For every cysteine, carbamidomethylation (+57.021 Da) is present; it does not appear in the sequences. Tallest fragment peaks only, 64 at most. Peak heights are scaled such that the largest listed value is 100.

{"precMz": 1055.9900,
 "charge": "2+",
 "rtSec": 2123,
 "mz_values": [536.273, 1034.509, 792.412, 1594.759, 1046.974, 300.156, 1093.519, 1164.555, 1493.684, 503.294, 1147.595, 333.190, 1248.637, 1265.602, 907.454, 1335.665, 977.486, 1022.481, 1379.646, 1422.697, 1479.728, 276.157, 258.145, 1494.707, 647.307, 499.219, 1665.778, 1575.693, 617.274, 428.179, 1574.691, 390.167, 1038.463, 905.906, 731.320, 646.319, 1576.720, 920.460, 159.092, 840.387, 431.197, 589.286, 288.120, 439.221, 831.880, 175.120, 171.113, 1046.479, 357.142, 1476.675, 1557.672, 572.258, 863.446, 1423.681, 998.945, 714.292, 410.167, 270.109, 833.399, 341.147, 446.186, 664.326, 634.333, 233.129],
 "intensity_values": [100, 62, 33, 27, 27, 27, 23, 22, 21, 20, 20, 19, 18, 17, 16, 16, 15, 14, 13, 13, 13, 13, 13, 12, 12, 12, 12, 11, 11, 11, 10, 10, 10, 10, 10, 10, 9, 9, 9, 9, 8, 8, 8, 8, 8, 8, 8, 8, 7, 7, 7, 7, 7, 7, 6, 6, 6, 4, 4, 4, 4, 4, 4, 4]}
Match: SASEAADGSSTLGGGAGTMGLSAR (95%)
Chemical formula: C82H139N27O36S | Calculated mass: 2109.9597 Da | Mass error: +2.7 ppm | Matched intensity: 44% | Bond coverage: 16 of 23
Peaks accounted for: y1 175.120, internal GLS 258.145, internal ASE-H2O 270.109, internal ASE 288.120, y3 333.190, b4-H2O 357.142, b5-H2O 428.179, b5 446.186, b6-H2O 499.219, y5 503.294, y6 634.333, y8 792.412, y19(2+) 833.399, y9 863.446, y10 920.460, y11 977.486, y12 1034.509, precursor-H2O(2+) 1046.974, y13 1147.595, y14 1248.637, y15 1335.665, y16 1422.697, y17 1479.728, y18-H2O 1576.720, y18 1594.759, y19 1665.778
Another precursor seems to contribute: LGEMWNNTAADDKQPYEK [z=2] - b2 171.113, y2 276.157, b3 300.156, b4 431.197, y3 439.221, y4 536.273, b5 617.274, b6 731.320, y7 907.454, y8 1022.481, y9 1093.519, y10 1164.555, y11 1265.602, y12 1379.646, y13 1493.684, b14 1574.691

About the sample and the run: Organism(s): Homo sapiens. Fragmented by HCD.